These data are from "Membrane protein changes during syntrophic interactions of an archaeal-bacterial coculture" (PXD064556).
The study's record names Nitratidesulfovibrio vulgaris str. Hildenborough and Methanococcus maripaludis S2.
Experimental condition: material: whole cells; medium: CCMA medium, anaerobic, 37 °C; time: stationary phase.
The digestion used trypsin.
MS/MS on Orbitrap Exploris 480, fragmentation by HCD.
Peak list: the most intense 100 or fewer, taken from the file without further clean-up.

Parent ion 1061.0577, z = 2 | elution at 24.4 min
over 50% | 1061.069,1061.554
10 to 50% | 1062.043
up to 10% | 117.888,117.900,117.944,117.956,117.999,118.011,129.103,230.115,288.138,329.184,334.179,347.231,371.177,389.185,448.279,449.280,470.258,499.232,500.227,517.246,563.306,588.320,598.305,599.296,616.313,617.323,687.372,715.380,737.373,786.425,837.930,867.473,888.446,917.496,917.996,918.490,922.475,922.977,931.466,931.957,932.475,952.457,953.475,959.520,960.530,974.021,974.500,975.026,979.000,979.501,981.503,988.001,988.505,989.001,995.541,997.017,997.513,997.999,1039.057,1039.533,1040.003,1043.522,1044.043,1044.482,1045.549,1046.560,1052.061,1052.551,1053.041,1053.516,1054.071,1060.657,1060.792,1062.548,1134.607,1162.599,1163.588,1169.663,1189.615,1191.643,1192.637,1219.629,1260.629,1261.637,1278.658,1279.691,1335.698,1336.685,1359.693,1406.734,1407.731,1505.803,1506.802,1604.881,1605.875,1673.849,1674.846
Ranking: no confident match